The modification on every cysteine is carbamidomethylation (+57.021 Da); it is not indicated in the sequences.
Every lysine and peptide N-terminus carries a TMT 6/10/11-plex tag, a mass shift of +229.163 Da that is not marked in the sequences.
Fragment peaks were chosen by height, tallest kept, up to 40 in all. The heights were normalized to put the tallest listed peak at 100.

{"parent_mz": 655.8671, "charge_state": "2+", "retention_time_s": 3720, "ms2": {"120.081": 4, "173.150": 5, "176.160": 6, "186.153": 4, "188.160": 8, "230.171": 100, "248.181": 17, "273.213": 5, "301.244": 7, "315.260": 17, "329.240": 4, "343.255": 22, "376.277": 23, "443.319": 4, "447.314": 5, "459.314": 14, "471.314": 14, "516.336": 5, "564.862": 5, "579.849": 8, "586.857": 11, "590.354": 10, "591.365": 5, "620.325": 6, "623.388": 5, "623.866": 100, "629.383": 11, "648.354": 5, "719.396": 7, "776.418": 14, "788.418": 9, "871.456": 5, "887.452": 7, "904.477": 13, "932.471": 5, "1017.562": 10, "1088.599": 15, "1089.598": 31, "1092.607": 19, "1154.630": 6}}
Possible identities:
  LQGEMM[Oxidation]K: fairly high
  LQGEM[Oxidation]MK: very low
Matched intensity: 62%; From protein: Vesicle-associated membrane protein-associated protein A (Vapa, Q9WV55); Residues: 182-188; Measured neutral mass: 1309.720 Da; Stretches of unproven order: G3-M5
Peak labels (first sequence): 623.866 is p-CH4SO++, 230.171 is tag ion, 376.277 is y1+, 343.255 is b1+, 315.260 is a1+, 459.314 is y2-CH4SO+, 471.314 is b2+, 776.418 is y5-CH4SO+, 904.477 is y6-CH4SO+, 590.354 is y3-CH4SO+, 788.418 is b5+, 719.396 is y4-CH4SO+, 871.456 is b6-CH4SO+, 443.319 is a2+

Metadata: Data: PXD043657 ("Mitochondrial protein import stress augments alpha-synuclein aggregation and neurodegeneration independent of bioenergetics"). This one is from Mus musculus. The protein sample was treated with trypsin for digestion. Instrument: Orbitrap Fusion Lumos.